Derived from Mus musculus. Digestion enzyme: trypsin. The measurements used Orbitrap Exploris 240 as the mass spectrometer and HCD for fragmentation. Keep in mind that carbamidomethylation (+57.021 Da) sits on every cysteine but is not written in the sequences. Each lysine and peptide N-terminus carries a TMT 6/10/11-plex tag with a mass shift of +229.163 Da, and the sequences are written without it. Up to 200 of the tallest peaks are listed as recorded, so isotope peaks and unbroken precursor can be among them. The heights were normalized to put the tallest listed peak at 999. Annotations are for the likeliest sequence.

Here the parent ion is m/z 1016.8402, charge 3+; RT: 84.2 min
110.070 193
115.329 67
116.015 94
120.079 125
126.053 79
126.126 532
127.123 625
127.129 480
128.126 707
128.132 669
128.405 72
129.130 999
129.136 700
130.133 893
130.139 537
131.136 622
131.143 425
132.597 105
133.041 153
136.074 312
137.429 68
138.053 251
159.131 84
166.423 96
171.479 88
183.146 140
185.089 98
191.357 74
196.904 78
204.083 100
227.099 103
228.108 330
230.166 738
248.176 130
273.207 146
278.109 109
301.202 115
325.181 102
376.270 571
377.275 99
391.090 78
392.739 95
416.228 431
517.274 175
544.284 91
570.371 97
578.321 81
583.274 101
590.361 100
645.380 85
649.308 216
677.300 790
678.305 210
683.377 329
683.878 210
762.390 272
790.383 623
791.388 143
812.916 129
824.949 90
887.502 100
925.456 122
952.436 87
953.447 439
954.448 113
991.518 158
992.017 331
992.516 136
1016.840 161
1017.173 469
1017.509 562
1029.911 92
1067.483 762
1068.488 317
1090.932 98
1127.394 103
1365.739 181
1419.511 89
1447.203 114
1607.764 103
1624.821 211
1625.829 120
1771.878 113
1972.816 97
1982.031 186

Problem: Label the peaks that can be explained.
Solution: 376.270 y1, 590.361 y3, 1365.739 y9, 683.377 y9(2+), 1624.821 y12, 812.916 y12(2+), 1771.878 y13, 1982.031 y15, 991.518 y15(2+), 301.202 b1, 416.228 b2, 517.274 b3, 677.300 b4, 790.383 b5, 953.447 b6, 1067.483 b7, 273.207 a1, 649.308 a4, 762.390 a5, 925.456 a6, 1016.840 parent(3+), 278.109 int(YN), 325.181 int(NPL), 120.079 imm F, 133.041 imm C(cam), 136.074 imm Y, 230.166 tag ion, 126.126 reporter ion, 127.123 reporter ion, 127.129 reporter ion, 128.126 reporter ion, 128.132 reporter ion, 129.130 reporter ion, 129.136 reporter ion, 130.133 reporter ion, 130.139 reporter ion, 131.136 reporter ion, 131.143 reporter ion, 377.275 y1 M+1, 678.305 b4 M+1, 683.878 y9(2+) M+1, 791.388 b5 M+1, 954.448 b6 M+1, 992.017 y15(2+) M+1, 992.516 y15(2+) M+2, 1017.173 parent(3+) M+1, 1017.509 parent(3+) M+2, 1068.488 b7 M+1, 1625.829 y12 M+1

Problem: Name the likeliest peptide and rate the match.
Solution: ADTCIYNPLFGSDLQYTNRVDK 0.99